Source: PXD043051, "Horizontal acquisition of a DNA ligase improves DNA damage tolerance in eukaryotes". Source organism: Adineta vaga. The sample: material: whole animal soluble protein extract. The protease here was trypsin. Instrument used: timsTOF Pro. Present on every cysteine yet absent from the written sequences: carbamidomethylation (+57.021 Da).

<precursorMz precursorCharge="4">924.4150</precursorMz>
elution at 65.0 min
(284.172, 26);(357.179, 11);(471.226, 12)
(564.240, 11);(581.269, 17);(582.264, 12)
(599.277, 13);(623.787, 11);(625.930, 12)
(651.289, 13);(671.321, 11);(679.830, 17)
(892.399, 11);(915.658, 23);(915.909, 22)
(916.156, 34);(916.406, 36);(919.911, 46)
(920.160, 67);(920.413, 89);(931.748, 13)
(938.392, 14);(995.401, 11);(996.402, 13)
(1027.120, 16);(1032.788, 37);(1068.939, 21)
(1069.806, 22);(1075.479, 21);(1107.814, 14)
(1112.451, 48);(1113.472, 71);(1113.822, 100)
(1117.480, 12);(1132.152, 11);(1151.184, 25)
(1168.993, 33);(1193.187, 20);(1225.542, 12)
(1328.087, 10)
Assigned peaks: y2 = 284.172, b3 = 357.179, b4 = 471.226, b5-18 = 581.269, b5 = 599.277, y5 = 651.289, b12-17^2 = 671.321, b12^2 = 679.830, parent-18^4 = 919.911, parent-17^4 = 920.160, parent-17^4 iso1 = 920.413, y16^2 = 995.401, y26^3 = 1032.788, y17^2 = 1068.939, y27^3 = 1075.479, y18^2 = 1112.451, y28^3 = 1113.472, y9 = 1117.480, y29^3 = 1151.184, y19^2 = 1168.993, y20^2 = 1225.542
Interpretation: ENLNQGFTHGFLLSFDNEQDRDTYMAHDDHK - very likely
Modifications: none; Error: +3.5 ppm; Bonds covered: 12 of 30; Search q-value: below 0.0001; Order not shown by the fragments: E1-N2, G6-F11, D16-D22, T23-A26, H27-D29, H30-K31